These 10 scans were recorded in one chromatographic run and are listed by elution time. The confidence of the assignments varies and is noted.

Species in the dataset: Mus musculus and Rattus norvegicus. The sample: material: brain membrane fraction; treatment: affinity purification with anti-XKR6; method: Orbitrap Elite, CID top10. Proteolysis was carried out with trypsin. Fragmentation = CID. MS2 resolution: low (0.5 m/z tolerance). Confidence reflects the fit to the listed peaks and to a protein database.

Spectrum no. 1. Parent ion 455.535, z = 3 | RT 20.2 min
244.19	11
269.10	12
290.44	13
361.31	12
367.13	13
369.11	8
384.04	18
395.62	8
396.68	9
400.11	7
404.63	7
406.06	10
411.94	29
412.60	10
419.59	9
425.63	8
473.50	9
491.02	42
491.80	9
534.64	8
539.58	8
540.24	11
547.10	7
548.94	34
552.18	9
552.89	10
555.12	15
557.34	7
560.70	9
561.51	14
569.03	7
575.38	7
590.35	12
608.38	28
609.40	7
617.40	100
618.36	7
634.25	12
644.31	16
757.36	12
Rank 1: MHDSHLSSDE(-h2o)PK [0.30]; alternatively MHDSHLSSD(-h2o)EPK [0.25]; alternatively MHDSHLSS(-h2o)DEPK [0.20]; alternatively MHDSHLS(-h2o)SDEPK [0.15]
Same sequence; the site is what is uncertain.
Peak labels (first sequence):
244.19	11	y2
269.10	12	b2
290.44	13	?
361.31	12	b6(2+)
367.13	13	?
369.11	8	?
384.04	18	b3
395.62	8	b7-H2O(2+)
396.68	9	?
400.11	7	?
404.63	7	b7(2+)
406.06	10	?
411.94	29	?
412.60	10	?
419.59	9	?
425.63	8	?
473.50	9	?
491.02	42	y9(2+)
491.80	9	?
534.64	8	?
539.58	8	?
540.24	11	?
547.10	7	?
548.94	34	y10(2+)
552.18	9	b10-H2O(2+)
552.89	10	?
555.12	15	?
557.34	7	y5
560.70	9	?
561.51	14	b10(2+)
569.03	7	?
575.38	7	?
590.35	12	?
608.38	28	?
609.40	7	?
617.40	100	y11(2+)
618.36	7	?
634.25	12	?
644.31	16	y6
757.36	12	y7

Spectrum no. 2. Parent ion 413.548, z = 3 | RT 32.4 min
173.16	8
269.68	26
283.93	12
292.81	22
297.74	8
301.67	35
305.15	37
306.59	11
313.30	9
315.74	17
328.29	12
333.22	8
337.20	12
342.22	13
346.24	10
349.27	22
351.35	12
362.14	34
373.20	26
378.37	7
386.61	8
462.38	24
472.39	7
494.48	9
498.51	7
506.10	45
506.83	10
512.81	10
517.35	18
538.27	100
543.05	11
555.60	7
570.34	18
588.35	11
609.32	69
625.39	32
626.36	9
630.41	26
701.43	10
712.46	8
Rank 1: VKDSSLAFES(fo)K [0.85]
Peak labels:
173.16	8	?
269.68	26	y4(2+)
283.93	12	?
292.81	22	?
297.74	8	?
301.67	35	?
305.15	37	y5(2+)
306.59	11	?
313.30	9	?
315.74	17	b6(2+)
328.29	12	?
333.22	8	?
337.20	12	?
342.22	13	b7-H2O(2+)
346.24	10	?
349.27	22	?
351.35	12	b7(2+)
362.14	34	y6(2+)
373.20	26	y3-H2O
378.37	7	?
386.61	8	?
462.38	24	?
472.39	7	?
494.48	9	?
498.51	7	?
506.10	45	y9(2+)
506.83	10	?
512.81	10	?
517.35	18	b5
538.27	100	y4
543.05	11	?
555.60	7	?
570.34	18	y10(2+)
588.35	11	?
609.32	69	y5
625.39	32	?
626.36	9	?
630.41	26	b6
701.43	10	b7
712.46	8	?

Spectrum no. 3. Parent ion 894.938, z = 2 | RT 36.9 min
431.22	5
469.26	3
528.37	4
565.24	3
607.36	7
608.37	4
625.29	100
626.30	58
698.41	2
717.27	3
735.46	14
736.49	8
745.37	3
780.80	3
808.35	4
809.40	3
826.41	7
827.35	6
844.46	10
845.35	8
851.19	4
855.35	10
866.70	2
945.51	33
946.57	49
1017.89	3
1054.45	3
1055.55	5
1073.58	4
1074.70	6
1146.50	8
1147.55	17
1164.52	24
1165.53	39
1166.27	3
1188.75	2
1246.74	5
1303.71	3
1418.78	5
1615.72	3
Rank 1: not identified

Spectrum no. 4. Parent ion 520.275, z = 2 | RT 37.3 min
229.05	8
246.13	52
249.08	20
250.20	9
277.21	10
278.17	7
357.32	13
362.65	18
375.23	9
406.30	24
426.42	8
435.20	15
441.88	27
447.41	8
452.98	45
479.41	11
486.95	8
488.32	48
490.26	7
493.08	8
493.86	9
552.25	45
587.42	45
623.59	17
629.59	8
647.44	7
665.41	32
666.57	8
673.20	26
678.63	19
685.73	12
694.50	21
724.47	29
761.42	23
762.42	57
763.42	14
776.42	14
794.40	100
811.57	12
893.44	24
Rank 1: (fo)-EASHVLEVK [0.90]
Peak labels:
229.05	8	b2
246.13	52	y2
249.08	20	?
250.20	9	?
277.21	10	?
278.17	7	?
357.32	13	y3-H2O
362.65	18	y6(2+)
375.23	9	y3
406.30	24	y7(2+)
426.42	8	?
435.20	15	b4-H2O
441.88	27	y8(2+)
447.41	8	b8(2+)
452.98	45	?
479.41	11	?
486.95	8	?
488.32	48	y4
490.26	7	?
493.08	8	?
493.86	9	?
552.25	45	b5
587.42	45	y5
623.59	17	?
629.59	8	?
647.44	7	b6-H2O
665.41	32	b6
666.57	8	b6+i
673.20	26	?
678.63	19	?
685.73	12	?
694.50	21	?
724.47	29	y6
761.42	23	?
762.42	57	?
763.42	14	?
776.42	14	b7-H2O
794.40	100	b7
811.57	12	y7
893.44	24	b8

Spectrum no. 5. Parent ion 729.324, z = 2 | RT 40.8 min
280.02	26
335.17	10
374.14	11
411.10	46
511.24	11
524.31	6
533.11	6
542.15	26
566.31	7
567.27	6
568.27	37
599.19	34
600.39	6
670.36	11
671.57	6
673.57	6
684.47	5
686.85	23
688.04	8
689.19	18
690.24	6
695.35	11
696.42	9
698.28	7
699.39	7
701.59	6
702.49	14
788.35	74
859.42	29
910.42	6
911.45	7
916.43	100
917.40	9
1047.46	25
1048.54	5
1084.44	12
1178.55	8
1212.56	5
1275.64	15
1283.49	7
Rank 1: (fo)-GPPMMGAGYGHGAAR [0.90]
Peak labels:
280.02	26	b3
335.17	10	?
374.14	11	y4
411.10	46	b4
511.24	11	y5
524.31	6	?
533.11	6	?
542.15	26	b5
566.31	7	?
567.27	6	?
568.27	37	y6
599.19	34	b6
600.39	6	b6+i
670.36	11	b7
671.57	6	?
673.57	6	?
684.47	5	?
686.85	23	y14(2+)
688.04	8	?
689.19	18	?
690.24	6	?
695.35	11	?
696.42	9	?
698.28	7	?
699.39	7	?
701.59	6	?
702.49	14	?
788.35	74	y8
859.42	29	y9
910.42	6	?
911.45	7	?
916.43	100	y10
917.40	9	y10+i
1047.46	25	y11
1048.54	5	y11+i
1084.44	12	b11
1178.55	8	y12
1212.56	5	b13
1275.64	15	y13
1283.49	7	b14

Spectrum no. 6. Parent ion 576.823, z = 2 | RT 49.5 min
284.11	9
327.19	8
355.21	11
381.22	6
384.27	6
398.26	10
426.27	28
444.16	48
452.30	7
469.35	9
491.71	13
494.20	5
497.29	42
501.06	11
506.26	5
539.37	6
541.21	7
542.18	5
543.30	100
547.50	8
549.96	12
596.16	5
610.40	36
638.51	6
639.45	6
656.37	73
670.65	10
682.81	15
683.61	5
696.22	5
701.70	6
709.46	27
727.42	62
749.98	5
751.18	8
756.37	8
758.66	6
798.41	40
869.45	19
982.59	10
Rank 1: AVLAAAIVDGD(-h2o)R [0.45]; alternatively AVLAAAIVD(-h2o)GDR [0.45]
Same sequence; the site is what is uncertain.
Peak labels (first sequence):
284.11	9	b3
327.19	8	a4
355.21	11	b4
381.22	6	?
384.27	6	?
398.26	10	a5
426.27	28	b5
444.16	48	y4
452.30	7	?
469.35	9	a6
491.71	13	y10(2+)
494.20	5	?
497.29	42	b6
501.06	11	?
506.26	5	?
539.37	6	?
541.21	7	y11(2+)
542.18	5	?
543.30	100	y5
547.50	8	?
549.96	12	?
596.16	5	?
610.40	36	b7
638.51	6	?
639.45	6	?
656.37	73	y6
670.65	10	?
682.81	15	?
683.61	5	?
696.22	5	?
701.70	6	?
709.46	27	b8
727.42	62	y7
749.98	5	?
751.18	8	?
756.37	8	?
758.66	6	?
798.41	40	y8
869.45	19	y9
982.59	10	y10

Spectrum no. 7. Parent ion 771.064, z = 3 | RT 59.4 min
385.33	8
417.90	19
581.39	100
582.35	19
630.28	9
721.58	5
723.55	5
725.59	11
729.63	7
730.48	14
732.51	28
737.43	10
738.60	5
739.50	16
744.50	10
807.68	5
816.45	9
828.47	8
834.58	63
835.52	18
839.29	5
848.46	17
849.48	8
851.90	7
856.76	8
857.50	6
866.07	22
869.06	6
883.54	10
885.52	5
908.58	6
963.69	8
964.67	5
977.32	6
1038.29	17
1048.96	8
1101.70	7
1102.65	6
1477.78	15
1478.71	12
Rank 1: SKPYVSWPSSGGS(fo)EPGVPVPLR [0.15]; alternatively SKPYVSWPS(fo)SGGSEPGVPVPLR [0.10]; alternatively SKPYVSWPSS(fo)GGSEPGVPVPLR [0.10]
Same sequence; the site is what is uncertain.
Peak labels (first sequence):
385.33	8	y3
417.90	19	y8(2+)
581.39	100	y5
582.35	19	y5+i
630.28	9	?
721.58	5	?
723.55	5	y15-H2O(2+)
725.59	11	?
729.63	7	?
730.48	14	b14-H2O(2+)
732.51	28	y15(2+)
737.43	10	y7
738.60	5	y7+i
739.50	16	b14(2+)
744.50	10	?
807.68	5	?
816.45	9	b16(2+) or y16-H2O(2+)
828.47	8	?
834.58	63	y8
835.52	18	y8+i
839.29	5	?
848.46	17	b7
849.48	8	b7+i
851.90	7	?
856.76	8	?
857.50	6	?
866.07	22	b17(2+)
869.06	6	y17(2+)
883.54	10	?
885.52	5	?
908.58	6	?
963.69	8	y9
964.67	5	y9+i
977.32	6	?
1038.29	17	?
1048.96	8	y20(2+)
1101.70	7	b10-H2O
1102.65	6	?
1477.78	15	b14
1478.71	12	b14+i

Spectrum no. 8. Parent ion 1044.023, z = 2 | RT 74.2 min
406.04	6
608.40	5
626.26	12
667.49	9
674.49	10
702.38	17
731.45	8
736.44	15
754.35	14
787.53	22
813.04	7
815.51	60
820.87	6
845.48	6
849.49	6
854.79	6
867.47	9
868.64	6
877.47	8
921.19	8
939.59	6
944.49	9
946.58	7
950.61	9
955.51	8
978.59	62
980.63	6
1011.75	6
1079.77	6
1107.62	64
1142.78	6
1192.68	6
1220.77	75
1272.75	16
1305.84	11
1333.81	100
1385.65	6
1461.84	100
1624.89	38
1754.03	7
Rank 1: YRDGPLLYELLQYESS(fo)L [0.65]; alternatively YRDGPLLYELLQYES(fo)SL [0.25]
Same sequence; the site is what is uncertain.
Peak labels (first sequence):
406.04	6	?
608.40	5	y5-H2O
626.26	12	y5
667.49	9	b11(2+)
674.49	10	a6
702.38	17	b6
731.45	8	b12(2+)
736.44	15	y6-H2O
754.35	14	y6
787.53	22	a7
813.04	7	b13(2+)
815.51	60	b7
820.87	6	?
845.48	6	?
849.49	6	y7-H2O
854.79	6	?
867.47	9	y7
868.64	6	y7+i
877.47	8	b14(2+)
921.19	8	b15(2+)
939.59	6	?
944.49	9	?
946.58	7	?
950.61	9	a8
955.51	8	?
978.59	62	b8
980.63	6	y8
1011.75	6	?
1079.77	6	a9
1107.62	64	b9
1142.78	6	?
1192.68	6	a10
1220.77	75	b10
1272.75	16	y10
1305.84	11	a11
1333.81	100	b11
1385.65	6	y11
1461.84	100	b12
1624.89	38	b13
1754.03	7	b14

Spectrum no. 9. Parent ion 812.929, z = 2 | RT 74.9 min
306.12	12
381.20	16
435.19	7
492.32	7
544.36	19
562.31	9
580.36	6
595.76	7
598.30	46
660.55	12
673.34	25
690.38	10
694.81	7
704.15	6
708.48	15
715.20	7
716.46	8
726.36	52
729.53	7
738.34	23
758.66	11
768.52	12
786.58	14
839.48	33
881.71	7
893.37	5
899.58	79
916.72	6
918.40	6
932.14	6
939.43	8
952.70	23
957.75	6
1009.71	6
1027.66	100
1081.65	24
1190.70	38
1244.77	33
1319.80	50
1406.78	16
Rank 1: GPLLYELLQYESSL [0.99]
Peak labels:
306.12	12	y3
381.20	16	b4
435.19	7	y4
492.32	7	?
544.36	19	b5
562.31	9	?
580.36	6	y5-H2O
595.76	7	?
598.30	46	y5
660.55	12	?
673.34	25	b6
690.38	10	?
694.81	7	?
704.15	6	?
708.48	15	?
715.20	7	?
716.46	8	?
726.36	52	y6
729.53	7	?
738.34	23	?
758.66	11	?
768.52	12	b7-H2O
786.58	14	b7
839.48	33	y7
881.71	7	b8-H2O
893.37	5	?
899.58	79	b8
916.72	6	?
918.40	6	?
932.14	6	?
939.43	8	?
952.70	23	y8
957.75	6	?
1009.71	6	b9-H2O
1027.66	100	b9
1081.65	24	y9
1190.70	38	b10
1244.77	33	y10
1319.80	50	b11
1406.78	16	b12

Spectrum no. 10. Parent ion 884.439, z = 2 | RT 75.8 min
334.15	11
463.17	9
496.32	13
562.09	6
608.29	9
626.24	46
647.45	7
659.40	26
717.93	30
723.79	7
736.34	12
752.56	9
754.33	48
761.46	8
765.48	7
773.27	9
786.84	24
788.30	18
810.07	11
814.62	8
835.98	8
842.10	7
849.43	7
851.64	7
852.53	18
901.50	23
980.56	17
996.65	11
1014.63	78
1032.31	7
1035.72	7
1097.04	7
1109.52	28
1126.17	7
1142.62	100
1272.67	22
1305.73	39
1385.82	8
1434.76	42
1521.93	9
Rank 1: DGPLLYELLQYESS(fo)L [0.80]; alternatively DGPLLYELLQYES(fo)SL [0.10]
Same sequence; the site is what is uncertain.
Peak labels (first sequence):
334.15	11	y3
463.17	9	y4
496.32	13	b5
562.09	6	?
608.29	9	y5-H2O
626.24	46	y5
647.45	7	?
659.40	26	b6
717.93	30	?
723.79	7	?
736.34	12	y6-H2O
752.56	9	?
754.33	48	y6
761.46	8	?
765.48	7	?
773.27	9	?
786.84	24	?
788.30	18	b7
810.07	11	?
814.62	8	?
835.98	8	?
842.10	7	?
849.43	7	y7-H2O
851.64	7	?
852.53	18	?
901.50	23	b8
980.56	17	y8
996.65	11	b9-H2O
1014.63	78	b9
1032.31	7	?
1035.72	7	?
1097.04	7	?
1109.52	28	y9
1126.17	7	?
1142.62	100	b10
1272.67	22	y10
1305.73	39	b11
1385.82	8	y11
1434.76	42	b12
1521.93	9	b13